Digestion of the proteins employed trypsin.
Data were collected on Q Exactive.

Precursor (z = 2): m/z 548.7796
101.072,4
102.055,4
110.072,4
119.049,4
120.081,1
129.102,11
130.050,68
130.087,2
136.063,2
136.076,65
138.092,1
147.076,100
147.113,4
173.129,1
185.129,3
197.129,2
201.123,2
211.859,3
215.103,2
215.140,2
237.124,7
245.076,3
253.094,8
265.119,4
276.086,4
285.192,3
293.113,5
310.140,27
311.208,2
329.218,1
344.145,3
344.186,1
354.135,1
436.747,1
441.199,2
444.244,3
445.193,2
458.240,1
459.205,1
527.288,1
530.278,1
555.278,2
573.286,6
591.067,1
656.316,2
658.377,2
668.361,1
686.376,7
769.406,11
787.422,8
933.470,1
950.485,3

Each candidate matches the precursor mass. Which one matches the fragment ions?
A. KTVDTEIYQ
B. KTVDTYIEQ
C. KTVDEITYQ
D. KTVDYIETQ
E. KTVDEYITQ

Answer: C, KTVDEITYQ.

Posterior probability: 0.99
Fragment matches: 101.072 [immonium Q]; 102.055 [immonium E]; 130.050 [y1-17]; 136.076 [immonium Y]; 147.076 [y1]; 173.129 [internal-TV-28]; 197.129 [internal-IT-18]; 201.123 [internal-TV]; 215.103 [internal-VD]; 215.140 [internal-IT]; 237.124 [internal-TY-28]; 245.076 [internal-DE]; 265.119 [internal-TY]; 293.113 [y2-17]; 310.140 [y2]; 311.208 [b3-18]; 329.218 [b3]; 344.145 [internal-VDE]; 444.244 [b4]; 445.193 [internal-TVDE]; 459.205 [internal-DEIT]; 555.278 [b5-18]; 573.286 [b5]; 658.377 [a6]; 668.361 [b6-18]; 686.376 [b6]; 769.406 [b7-18]; 787.422 [b7]; 950.485 [b8]